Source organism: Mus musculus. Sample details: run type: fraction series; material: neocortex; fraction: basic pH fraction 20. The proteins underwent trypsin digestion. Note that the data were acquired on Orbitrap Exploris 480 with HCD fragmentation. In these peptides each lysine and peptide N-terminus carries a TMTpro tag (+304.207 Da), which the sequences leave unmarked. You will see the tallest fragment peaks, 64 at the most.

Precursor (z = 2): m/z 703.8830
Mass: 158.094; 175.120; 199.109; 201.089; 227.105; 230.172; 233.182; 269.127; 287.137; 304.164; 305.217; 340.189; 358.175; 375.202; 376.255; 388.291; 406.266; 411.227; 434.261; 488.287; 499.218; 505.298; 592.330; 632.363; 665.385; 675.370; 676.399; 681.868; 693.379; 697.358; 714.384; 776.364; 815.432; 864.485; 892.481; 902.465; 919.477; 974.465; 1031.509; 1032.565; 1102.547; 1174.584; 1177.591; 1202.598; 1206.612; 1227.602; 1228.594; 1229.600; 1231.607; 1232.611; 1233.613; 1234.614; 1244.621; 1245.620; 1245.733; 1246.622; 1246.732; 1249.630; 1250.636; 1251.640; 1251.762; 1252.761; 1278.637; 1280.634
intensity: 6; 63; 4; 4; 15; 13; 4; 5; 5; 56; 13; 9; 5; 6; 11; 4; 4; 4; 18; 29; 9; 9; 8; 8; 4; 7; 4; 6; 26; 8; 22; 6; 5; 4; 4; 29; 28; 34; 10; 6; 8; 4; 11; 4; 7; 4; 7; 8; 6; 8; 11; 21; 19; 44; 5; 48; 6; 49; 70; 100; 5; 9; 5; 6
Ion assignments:
y1: 175.12
y2: 304.16
y3: 375.20
y4: 488.29
y6: 714.38
y7: 815.43
y8: 902.47
y9: 1031.51
b1: 376.26
b2: 505.30
b3: 592.33
b4: 693.38
b6: 919.48
b7: 1032.57
y1-NH3: 158.09
y2-NH3: 287.14
y3-NH3: 358.18
y6-NH3: 697.36
b4-H2O: 675.37
a4: 665.39
PEI internal: 340.19
PEIA internal: 411.23
cleaved tag: 305.22
Best hit: AESTPEIAER
Confidence: firm
Mods: only the fixed ones | Error: +10.0 ppm | Share of listed intensity explained: 38% | Cleavages seen: 8 of 9 | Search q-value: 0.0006 | Protein's organism: Mus musculus | Measured neutral mass: 1405.751 Da